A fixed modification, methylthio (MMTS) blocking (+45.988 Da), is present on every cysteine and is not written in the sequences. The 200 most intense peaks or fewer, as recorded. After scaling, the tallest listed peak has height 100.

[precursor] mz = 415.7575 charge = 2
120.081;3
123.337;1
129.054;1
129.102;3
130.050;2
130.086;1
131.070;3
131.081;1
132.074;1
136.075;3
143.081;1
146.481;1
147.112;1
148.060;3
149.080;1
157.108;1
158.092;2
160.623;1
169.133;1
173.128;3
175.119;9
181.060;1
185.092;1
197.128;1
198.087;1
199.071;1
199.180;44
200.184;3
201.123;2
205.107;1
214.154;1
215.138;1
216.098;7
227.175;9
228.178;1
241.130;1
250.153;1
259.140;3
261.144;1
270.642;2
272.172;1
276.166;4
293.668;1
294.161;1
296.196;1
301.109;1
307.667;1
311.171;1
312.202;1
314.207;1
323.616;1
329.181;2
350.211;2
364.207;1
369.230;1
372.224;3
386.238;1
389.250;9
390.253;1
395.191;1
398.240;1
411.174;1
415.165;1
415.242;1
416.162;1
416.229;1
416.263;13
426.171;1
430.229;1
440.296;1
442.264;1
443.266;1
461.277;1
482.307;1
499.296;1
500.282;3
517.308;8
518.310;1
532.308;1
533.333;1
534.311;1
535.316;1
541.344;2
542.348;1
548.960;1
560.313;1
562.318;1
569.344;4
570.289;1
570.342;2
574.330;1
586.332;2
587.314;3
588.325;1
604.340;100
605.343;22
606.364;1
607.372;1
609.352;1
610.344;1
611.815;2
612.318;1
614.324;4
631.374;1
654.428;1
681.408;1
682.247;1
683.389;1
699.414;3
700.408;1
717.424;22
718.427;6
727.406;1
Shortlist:
1. LLSQLTR, 0.99
Bonds covered: 6 of 6 | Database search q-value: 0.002 | Protein match: dynamin GTPase (AXG93_1838s1110, A0A176WGT2) | Protein positions: 843-849 | Observed mass: 829.500 Da | Cleavage: one end was not made by the enzyme
Interpreted peaks: y1-18 at 157.108, y1-17 at 158.092, internal LS-28 at 173.128, y1 at 175.119, internal LT-18 at 197.128, internal SQ-18 at 198.087, a2 at 199.180, a2+i at 200.184, internal LS at 201.123, internal LT at 215.138, internal SQ at 216.098, b2 at 227.175, b2+i at 228.178, y4-18(2+) at 250.153, y2-17 at 259.140, y2 at 276.166, y5-18(2+) at 293.668, y5-17(2+) at 294.161, b3-18 at 296.196, internal LSQ-18 at 311.171, b3 at 314.207, internal LSQ at 329.181, y6-18(2+) at 350.211, y3-17 at 372.224, y3 at 389.250, y3+i at 390.253, internal SQLT at 430.229, b4 at 442.264, y4-18 at 499.296, y4-17 at 500.282, y4 at 517.308, y4+i at 518.310, y5-18 at 586.332, y5-17 at 587.314, y5 at 604.340, y5+i at 605.343, y6-18 at 699.414, y6 at 717.424, y6+i at 718.427

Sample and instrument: Sampled organism(s): Marchantia polymorpha. Peptides were produced with trypsin as the protease. Spectra were recorded on Orbitrap Exploris 480 using HCD fragmentation.